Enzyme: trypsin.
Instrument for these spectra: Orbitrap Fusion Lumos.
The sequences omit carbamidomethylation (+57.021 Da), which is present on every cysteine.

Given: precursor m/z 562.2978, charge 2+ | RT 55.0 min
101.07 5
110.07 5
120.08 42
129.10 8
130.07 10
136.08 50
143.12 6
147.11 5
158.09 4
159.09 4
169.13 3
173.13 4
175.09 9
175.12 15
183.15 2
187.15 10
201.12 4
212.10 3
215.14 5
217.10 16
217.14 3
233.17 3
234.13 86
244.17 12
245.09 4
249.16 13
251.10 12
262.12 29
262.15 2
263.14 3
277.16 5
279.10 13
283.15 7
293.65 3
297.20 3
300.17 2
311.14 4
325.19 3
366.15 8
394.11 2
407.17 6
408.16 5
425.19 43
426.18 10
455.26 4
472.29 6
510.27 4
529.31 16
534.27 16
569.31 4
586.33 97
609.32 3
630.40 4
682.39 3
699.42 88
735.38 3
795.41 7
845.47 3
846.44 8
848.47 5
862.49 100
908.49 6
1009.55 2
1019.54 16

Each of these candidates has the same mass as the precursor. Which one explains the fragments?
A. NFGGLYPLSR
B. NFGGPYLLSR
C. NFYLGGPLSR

NFYLGGPLSR, choice C. Matches among the b and y ions: 6 for A, 5 for B and 10 for C.

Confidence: very high
Annotation:
120.08: Imm-F
136.08: Imm-Y
158.09: y1-NH3
173.13: internal-LS-CO
175.12: y1
201.12: internal-LS
212.10: internal-GGP
234.13: a2
245.09: b2-NH3
249.16: internal-YL-CO
262.12: b2
262.15: y2
277.16: internal-YL
283.15: internal-FY-CO
311.14: internal-FY
325.19: internal-LGGP
407.17: b3-H2O
408.16: b3-NH3
425.19: b3
455.26: y4-NH3
472.29: y4
529.31: y5
569.31: y6-NH3
586.33: y6
682.39: y7-NH3
699.42: y7
862.49: y8
1009.55: y9